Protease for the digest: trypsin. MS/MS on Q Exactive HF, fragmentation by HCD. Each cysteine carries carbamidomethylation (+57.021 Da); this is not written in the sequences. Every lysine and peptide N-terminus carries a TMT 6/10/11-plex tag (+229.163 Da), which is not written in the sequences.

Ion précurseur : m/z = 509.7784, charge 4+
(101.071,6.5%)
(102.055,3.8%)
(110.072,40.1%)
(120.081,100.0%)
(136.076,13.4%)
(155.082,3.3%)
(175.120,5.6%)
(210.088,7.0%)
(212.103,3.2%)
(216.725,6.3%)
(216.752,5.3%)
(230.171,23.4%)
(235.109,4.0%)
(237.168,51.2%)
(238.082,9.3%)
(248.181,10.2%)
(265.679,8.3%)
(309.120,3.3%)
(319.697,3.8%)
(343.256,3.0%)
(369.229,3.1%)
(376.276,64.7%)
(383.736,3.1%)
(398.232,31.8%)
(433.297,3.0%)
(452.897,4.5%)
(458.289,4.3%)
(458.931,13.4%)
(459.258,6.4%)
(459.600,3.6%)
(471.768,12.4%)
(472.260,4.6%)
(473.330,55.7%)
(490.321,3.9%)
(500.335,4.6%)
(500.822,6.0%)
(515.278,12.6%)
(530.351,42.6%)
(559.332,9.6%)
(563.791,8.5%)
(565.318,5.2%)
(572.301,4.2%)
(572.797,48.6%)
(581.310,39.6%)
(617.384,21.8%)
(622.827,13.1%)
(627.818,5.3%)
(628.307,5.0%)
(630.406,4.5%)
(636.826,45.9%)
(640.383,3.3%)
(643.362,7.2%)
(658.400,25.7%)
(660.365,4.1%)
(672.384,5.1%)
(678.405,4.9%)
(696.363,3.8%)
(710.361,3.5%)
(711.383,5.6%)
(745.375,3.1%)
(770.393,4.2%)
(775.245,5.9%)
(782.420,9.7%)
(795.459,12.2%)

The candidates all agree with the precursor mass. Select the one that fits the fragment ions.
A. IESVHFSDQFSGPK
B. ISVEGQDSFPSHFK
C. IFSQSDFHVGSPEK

Pick A, IESVHFSDQFSGPK. Matched b and y ions stand at 16 for A, 3 for B and 5 for C.

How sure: 0.99
Peak labels: immonium Q (101.071) | immonium E (102.055) | immonium H (110.072) | immonium F (120.081) | int. GP (155.082) | tag ion (230.171) | int. FS (235.109) | y2++ (237.168) | y3++ (265.679) | b1 (343.256) | y1 (376.276) | b5++ (398.232) | b6++ (471.768) | y2 (473.330) | b7++ (515.278) | y3 (530.351) | b3 (559.332) | b8-H2O++ (563.791) | b8++ (572.797) | y4 (617.384) | b9-H2O++ (627.818) | b9-NH3++ (628.307) | a4 (630.406) | b9++ (636.826) | b4-H2O (640.383) | b4 (658.400) | b10++ (710.361) | b5 (795.459)